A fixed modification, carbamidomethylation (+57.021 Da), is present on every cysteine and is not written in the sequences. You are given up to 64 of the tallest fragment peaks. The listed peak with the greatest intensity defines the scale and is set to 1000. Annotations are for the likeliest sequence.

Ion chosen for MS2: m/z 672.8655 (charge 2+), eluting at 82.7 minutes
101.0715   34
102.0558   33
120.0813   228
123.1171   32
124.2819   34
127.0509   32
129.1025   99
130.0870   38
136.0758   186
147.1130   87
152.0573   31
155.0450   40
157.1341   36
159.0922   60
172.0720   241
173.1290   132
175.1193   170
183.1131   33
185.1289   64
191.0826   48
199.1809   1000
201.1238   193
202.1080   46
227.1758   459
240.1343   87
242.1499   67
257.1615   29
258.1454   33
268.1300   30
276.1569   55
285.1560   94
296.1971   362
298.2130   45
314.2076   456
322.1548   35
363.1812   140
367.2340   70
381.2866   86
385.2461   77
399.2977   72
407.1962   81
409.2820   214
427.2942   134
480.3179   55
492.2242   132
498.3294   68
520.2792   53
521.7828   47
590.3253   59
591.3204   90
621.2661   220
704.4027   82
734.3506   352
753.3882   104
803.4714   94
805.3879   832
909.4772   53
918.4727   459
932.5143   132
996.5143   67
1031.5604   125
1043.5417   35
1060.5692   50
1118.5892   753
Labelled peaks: 147.1130 -> y1 +K, 276.1569 -> y2 +E, 407.1962 -> y3 +M, 520.2792 -> y4 +L, 591.3204 -> y5 +A, 704.4027 -> y6 +L, 803.4714 -> y7 +V, 932.5143 -> y8 +E, 1060.5692 -> y9 +Q, 172.0720 -> b2 +GN, 285.1560 -> b3 +L, 129.1025 -> y1-H2O, 130.0870 -> y1-NH3, 258.1454 -> y2-H2O, 1043.5417 -> y9-NH3, 521.7828 -> y9-H2O²⁺, 155.0450 -> b2-NH3, 268.1300 -> b3-NH3, 257.1615 -> a3, 101.0715 -> Q immonium, 102.0558 -> E immonium
Interpretation: GNLQEVLALMEK [highly likely, 90%]
Modified residues: none
Molecular formula: C58H101N15O19S
Calculated mass: 1343.7119 Da
Precursor mass error: +3.4 ppm
Matched intensity: 16%
Protein: Uncharacterized protein (Esi_0051_0056, D7G3H3)
Position in protein: 230-241
Taxon: Ectocarpus siliculosus
Precursor neutral mass: 1343.716 Da
Looks chimeric with: LISLIAIEEGMR (2+, m/z 672.88): 175.1193 -> y1, 227.1758 -> b2, 314.2076 -> b3, 363.1812 -> y3, 427.2942 -> b4, 492.2242 -> y4, 621.2661 -> y5, 734.3506 -> y6, 805.3879 -> y7, 918.4727 -> y8, 1031.5604 -> y9, 1118.5892 -> y10

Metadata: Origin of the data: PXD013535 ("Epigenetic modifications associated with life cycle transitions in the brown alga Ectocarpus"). organism=Ectocarpus siliculosus. Experimental condition: strain: Ec32; material: histones from isolated nuclei; extract: acid-extracted histones, SDS-PAGE gel band, protease digest. Digestion protease: trypsin. Note that the data were acquired on Q Exactive HF-X with HCD fragmentation.